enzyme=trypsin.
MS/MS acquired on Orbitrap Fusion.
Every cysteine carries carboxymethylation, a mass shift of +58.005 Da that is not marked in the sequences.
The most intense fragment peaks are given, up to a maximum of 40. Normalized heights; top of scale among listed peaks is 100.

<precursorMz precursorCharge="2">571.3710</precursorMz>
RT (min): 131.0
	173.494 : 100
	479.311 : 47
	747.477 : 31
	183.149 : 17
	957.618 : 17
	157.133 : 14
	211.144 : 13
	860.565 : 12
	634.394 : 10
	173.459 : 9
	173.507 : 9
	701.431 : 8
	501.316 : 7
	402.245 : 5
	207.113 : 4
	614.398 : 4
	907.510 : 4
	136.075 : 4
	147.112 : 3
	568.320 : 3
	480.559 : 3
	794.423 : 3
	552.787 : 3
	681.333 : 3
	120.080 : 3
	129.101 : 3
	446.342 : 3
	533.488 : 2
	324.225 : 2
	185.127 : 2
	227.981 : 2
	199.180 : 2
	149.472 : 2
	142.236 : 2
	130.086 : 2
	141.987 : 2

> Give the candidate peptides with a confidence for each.
ALPLLFNLLK
Confidence: very high

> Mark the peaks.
{"y1": 147.112, "y5": 634.394, "y6": 747.477, "y7": 860.565, "y8": 957.618, "y8^2": 479.311, "b2": 185.127, "y1-H2O": 129.101, "y1-NH3": 130.086, "a2": 157.133, "immonium F": 120.080}

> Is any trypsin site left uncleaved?
No.